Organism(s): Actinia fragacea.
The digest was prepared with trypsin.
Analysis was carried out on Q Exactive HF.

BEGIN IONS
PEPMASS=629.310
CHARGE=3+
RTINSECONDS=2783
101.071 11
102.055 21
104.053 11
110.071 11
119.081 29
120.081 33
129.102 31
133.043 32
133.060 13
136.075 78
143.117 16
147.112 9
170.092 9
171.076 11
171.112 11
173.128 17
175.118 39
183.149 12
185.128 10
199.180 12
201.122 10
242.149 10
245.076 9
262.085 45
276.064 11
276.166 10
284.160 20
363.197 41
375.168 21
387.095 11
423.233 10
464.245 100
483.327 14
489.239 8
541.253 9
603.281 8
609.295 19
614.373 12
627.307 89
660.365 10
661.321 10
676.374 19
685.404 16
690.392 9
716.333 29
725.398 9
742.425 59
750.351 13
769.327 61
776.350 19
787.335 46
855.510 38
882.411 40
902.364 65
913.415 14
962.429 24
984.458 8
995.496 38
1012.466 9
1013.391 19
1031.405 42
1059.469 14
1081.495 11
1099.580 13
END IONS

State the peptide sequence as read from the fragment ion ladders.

Precursor neutral mass is 1884.908 Da (m/z 629.310, charge state 3+).

y ions: C-terminus first, starting mass water plus a proton (19.018):
y1 175.118: +156.100 = R
y2 276.166: +101.048 = T
y3 363.197: +87.031 = S
y4 464.245: +101.048 = T
y5 627.307: +163.062 = Y
y6 787.335: +160.028 = C(+57.02)
y7 902.364: +115.029 = D
y8 1031.405: +129.041 = E
Subtracting the last y ion from MH+: 854.51 = unidentified residues

b-ion ladder, read starting at the N-terminus, from a single proton (1.007):
b(n) 483.327: +482.320 = unidentified residues
b(n) 614.373: +131.046 = M
b(n) 685.404: +71.031 = A
b(n) 742.425: +57.021 = G
b(n) 855.510: +113.085 = L/I
b(n) 1099.580: +244.070 = a gap, perhaps D + E, or M(+15.99) + P

Reading, N- to C-terminus: [482.320]MAGLEDC(+57.02)YTSTR (unresolved stretches are given as masses). Read L as L or I.

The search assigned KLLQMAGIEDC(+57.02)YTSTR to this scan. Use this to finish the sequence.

482.320 = KLLQ (calculated 482.322)
Total: 1884.907 Da calculated, 1884.908 Da from the precursor.

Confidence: confident
Explained peaks: {"175.12": "y1", "276.17": "y2", "363.20": "y3", "464.25": "y4", "627.31": "y5", "787.34": "y6", "902.36": "y7", "1031.41": "y8", "483.33": "b4", "614.37": "b5", "685.40": "b6", "742.43": "b7", "855.51": "b8", "1099.58": "b10", "609.30": "y5-H2O", "769.33": "y6-H2O", "1013.39": "y8-H2O", "725.40": "b7-NH3", "143.12": "internal-GI-CO", "171.11": "internal-GI", "242.15": "internal-LQ", "245.08": "internal-ED", "276.06": "internal-DC(+57.02)", "101.07": "Imm-Q", "102.06": "Imm-E", "104.05": "Imm-M", "133.04": "Imm-C(cam)", "136.08": "Imm-Y"}